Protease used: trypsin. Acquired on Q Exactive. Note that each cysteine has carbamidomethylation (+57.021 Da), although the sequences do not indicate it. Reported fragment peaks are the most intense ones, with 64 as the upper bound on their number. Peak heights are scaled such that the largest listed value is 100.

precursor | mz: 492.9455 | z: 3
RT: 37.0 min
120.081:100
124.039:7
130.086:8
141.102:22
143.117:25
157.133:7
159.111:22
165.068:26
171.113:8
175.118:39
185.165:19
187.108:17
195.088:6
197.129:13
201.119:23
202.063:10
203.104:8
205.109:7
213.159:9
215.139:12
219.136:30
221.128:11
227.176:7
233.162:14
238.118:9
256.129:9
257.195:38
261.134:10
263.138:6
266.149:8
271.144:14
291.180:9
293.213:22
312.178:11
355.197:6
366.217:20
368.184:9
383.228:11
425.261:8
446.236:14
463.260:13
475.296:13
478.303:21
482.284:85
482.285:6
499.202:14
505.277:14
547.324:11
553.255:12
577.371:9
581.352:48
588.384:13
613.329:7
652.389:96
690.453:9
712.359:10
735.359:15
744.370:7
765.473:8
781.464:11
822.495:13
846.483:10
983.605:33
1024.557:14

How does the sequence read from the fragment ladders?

The precursor appears at m/z 492.9455 with charge 3+; its neutral mass is 1475.815 Da.

y ions, from the C-terminus, starting at water plus a proton (19.018):
y1 175.118: +156.100 = R
y2 312.178: +137.060 = H
y3 425.261: +113.083 = L/I
y4 482.284: +57.023 = G
y5 581.352: +99.068 = V
y6 652.389: +71.037 = A
y7 765.473: +113.084 = L/I
y8 822.495: +57.022 = G
From the final y ion to the full peptide (MH+): 654.33 = an open gap

b ions in order from the N-terminus, measured from a proton (1.007):
b(n) 256.129: +255.122 = an open gap
b(n) 355.197: +99.068 = V
b(n) 712.359: +357.162 = an open gap

The complement of y 822.495 lies 300.14 from b 355.197: a gap consistent with H + Y, or N + W

That gives <gap 255.122>V<gap 300.14>GLAVGLHR; these steps do not settle the rest. Each L may be isoleucine.

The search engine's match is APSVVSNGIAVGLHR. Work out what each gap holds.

255.122: APS, 255.122 by calculation
300.14: VSN, 300.143 by calculation
The peptide's calculated mass is 1475.821 Da.

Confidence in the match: 99%
Peak identities: 141.10 is a2, 175.12 is y1, 238.12 is b3-H2O, 256.13 is b3, 291.18 is y5²⁺, 312.18 is y2, 355.20 is b4, 383.23 is int PSVV, 425.26 is y3, 482.28 is y4, 581.35 is y5, 652.39 is y6, 712.36 is b8, 765.47 is y7, 822.50 is y8